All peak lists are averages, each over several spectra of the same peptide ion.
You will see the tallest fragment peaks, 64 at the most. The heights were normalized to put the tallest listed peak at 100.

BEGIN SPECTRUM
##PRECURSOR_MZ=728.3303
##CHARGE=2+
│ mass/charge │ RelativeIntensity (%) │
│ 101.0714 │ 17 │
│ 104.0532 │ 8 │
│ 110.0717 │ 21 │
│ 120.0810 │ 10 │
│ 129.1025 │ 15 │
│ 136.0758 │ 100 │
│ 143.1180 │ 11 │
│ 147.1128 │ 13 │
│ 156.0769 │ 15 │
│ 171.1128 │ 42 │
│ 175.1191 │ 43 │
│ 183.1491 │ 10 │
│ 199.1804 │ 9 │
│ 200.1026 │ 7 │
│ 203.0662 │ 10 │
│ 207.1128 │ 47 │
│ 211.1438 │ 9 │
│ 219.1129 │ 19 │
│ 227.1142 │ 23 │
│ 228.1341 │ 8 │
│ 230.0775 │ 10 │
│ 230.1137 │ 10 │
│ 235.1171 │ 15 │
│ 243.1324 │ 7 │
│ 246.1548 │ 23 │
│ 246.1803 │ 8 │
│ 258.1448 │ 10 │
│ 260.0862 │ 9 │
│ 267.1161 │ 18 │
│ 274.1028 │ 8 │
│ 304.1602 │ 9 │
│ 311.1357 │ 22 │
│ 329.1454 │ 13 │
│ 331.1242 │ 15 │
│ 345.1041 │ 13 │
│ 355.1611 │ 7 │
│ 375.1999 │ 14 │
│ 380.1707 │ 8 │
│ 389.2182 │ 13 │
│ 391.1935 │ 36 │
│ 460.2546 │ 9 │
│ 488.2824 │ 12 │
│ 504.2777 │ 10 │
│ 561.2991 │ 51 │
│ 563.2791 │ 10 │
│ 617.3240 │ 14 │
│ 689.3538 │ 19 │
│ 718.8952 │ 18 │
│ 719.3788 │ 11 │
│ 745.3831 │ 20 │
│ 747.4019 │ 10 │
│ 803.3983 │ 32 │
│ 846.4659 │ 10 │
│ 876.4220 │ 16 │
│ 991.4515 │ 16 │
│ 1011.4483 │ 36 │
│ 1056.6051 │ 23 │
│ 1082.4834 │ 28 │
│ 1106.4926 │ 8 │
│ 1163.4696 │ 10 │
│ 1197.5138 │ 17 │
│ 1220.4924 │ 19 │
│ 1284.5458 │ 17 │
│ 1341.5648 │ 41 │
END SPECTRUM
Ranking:
1. IGSD(mmts)AYNQGLSER	near certain
Formula: C59H94N18O23S | Calculated mass: 1454.6460 Da | Explained intensity: 33% | Source protein: Outer membrane protein A (ompA, P0A910) | Residues: 264-276 | Residues whose order the peaks leave open: I1-G2, D4-Y6
Assigned peaks:
175.1191: y1
304.1602: y2
391.1935: y3
504.2777: y4
561.2991: y5
689.3538: y6
803.3983: y7
171.1128: b2
258.1448: b3
143.1180: a2
101.0714: imm. Q
136.0758: imm. Y

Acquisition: Biological source: Escherichia coli. Fragmentation was carried out by HCD.